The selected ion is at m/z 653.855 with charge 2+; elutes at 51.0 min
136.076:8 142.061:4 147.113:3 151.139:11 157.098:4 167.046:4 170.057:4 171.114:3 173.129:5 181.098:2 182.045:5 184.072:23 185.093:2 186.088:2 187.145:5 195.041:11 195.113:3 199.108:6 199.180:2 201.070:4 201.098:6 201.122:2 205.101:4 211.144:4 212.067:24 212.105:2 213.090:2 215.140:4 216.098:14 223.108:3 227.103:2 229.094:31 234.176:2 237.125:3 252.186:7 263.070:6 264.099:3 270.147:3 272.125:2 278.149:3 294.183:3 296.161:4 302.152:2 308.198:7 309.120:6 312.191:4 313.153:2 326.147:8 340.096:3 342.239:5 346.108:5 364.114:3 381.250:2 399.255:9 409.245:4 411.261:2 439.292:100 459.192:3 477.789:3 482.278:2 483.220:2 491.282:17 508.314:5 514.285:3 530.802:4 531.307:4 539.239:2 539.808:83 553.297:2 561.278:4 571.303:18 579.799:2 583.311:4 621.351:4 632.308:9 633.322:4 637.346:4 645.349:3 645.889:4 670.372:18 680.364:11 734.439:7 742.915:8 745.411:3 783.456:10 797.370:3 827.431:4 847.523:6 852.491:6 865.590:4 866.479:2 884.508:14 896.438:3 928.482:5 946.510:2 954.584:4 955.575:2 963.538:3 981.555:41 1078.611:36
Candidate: NNPPTLVGDFTK[Label:2H(4)]
Confidence: 0.99
Close rivals: none
Modified residues: a SILAC label on K12 | Formula: C58H87[2H]4N15O19 | Calculated monoisotopic mass: 1305.6867 Da | Share of listed intensity explained: 53% | Bond coverage: 10 of 11 | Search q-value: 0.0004 | Source protein: Serine/threonine-protein kinase 26 (STK26, Q9P289) | Protein positions: 234-245 | Observed mass: 1305.695 Da | Residues the ladder does not order: none
Matched peaks:
| m/z | ion |
|---|---|
| 539.808 | y10^2+ |
| 981.555 | y9 |
| 1078.611 | y10 |
| 229.094 | b2 |
| 212.067 | b2-17 |
| 571.303 | y5 |
| 670.372 | y6 |
| 491.282 | y9^2+ |
| 884.508 | y8 |
| 151.139 | y1 |
| 783.456 | y7 |
| 399.255 | y3 |
| 326.147 | b3 |
| 252.186 | y2 |
| 201.098 | a2 |
| 309.120 | b3-17 |
| 199.108 | int(PT) |
| 508.314 | int(PPTLV) |
| 187.145 | int(TL-28) |
| 157.098 | int(VG) |
| 531.307 | y10-18^2+ M+1 |
| 530.802 | y10-18^2+ |
| 583.311 | int(PTLVGD) |
| 215.140 | int(TL) |
| 409.245 | int(PPTL) |
| 312.191 | int(PTL) |
| 296.161 | int(PPT) |
| 171.114 | int(PT-28) |
| 278.149 | int(PPT-18) |
| 294.183 | int(PTL-18) |
| 195.113 | int(PP) |
| 514.285 | y4 |
| 181.098 | int(PT-18) |
| 212.105 | int(NP) |
| 234.176 | y2-18 |
| 411.261 | int(PTLV) |
| 482.278 | y9-18^2+ |
| 272.125 | int(VGD) |
| 553.297 | y5-18 |

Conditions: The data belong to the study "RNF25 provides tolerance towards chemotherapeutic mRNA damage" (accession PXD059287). The analysed material came from Homo sapiens. Sample conditions: strain: HAP1; material: cells; dose: 5 µM; time: 4 hours; extract: diGly (ubiquitin remnant) peptide enrichment. Cleaved with trypsin. Setup: Q Exactive Plus, HCD.